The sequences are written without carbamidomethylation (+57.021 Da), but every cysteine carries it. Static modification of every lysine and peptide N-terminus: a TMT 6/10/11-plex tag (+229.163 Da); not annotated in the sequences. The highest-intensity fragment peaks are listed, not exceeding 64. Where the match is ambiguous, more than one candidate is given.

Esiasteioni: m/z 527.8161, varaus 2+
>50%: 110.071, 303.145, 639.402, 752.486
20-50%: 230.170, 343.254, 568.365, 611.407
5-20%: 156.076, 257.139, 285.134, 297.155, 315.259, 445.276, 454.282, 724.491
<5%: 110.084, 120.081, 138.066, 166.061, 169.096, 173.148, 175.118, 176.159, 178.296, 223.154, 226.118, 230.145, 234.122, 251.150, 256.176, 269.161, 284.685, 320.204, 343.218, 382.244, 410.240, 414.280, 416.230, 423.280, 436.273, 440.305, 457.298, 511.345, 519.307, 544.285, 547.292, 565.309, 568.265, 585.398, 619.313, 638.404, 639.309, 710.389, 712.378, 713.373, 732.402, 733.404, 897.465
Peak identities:
110.071	immonium H
120.081	immonium F
169.096	internal-PA
223.154	internal-IH-CO
226.118	internal-PAG
230.170	intact tag
251.150	internal-IH
285.134	y2-H2O
297.155	internal-PAGA
303.145	y2
315.259	a1
343.254	b1
410.240	internal-PAGAI
416.230	y3
436.273	b7-H2O²⁺
440.305	b2
445.276	b7²⁺
511.345	b3
519.307	precursor-NH3²⁺
544.285	y5
568.365	b4
611.407	a5
639.402	b5
712.378	y7
724.491	a6
752.486	b6
Likeliest peptide: LPAGAIHF (confidence 99%)
Molecular formula: C48[13C]4H80N11[15N]O11 | Calculated monoisotopic mass: 1053.6174 Da | Precursor mass error: +0.2 ppm | Matched intensity: 88% | Observed mass: 1053.618 Da

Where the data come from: Species in the dataset: Homo sapiens and Mus musculus. Recorded for this sample: method: TMT isobaric labelling, high pH reversed-phase fractionation, nanoLC-MS/MS DDA; fraction: fraction 3. Proteins were digested with trypsin. Fragmentation type: HCD.